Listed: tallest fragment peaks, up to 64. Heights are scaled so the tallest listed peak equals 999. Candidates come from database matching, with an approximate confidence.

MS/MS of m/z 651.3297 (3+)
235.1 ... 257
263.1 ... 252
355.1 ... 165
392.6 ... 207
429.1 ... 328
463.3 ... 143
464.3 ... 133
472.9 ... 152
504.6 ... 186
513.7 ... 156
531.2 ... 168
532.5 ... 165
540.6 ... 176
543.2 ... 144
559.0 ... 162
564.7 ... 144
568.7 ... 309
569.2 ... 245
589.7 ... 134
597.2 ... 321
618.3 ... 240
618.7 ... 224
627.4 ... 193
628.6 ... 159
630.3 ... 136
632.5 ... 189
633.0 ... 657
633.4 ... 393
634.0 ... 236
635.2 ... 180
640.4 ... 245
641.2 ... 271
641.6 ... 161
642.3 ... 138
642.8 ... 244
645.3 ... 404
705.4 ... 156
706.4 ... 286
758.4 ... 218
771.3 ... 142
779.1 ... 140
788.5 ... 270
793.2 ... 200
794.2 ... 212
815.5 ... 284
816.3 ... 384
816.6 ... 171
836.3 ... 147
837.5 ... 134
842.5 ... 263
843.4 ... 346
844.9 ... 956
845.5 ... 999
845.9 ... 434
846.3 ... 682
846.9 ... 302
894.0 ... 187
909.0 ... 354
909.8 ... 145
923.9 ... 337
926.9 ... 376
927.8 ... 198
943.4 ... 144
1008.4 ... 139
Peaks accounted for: nothing assigned
Top candidate: not identified
Measured neutral mass: 1950.967 Da

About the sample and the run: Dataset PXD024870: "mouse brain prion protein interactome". The sample comes from Mus musculus. Sample details: material: brain; genotype: Prnp knockout; treatment: formaldehyde perfusion crosslinking; extract: PrP co-immunoprecipitate (D18 antibody). The digestion used trypsin. Instrument: Orbitrap Fusion ETD; fragmentation: CID. Expect fragment mass errors of up to 0.5 m/z.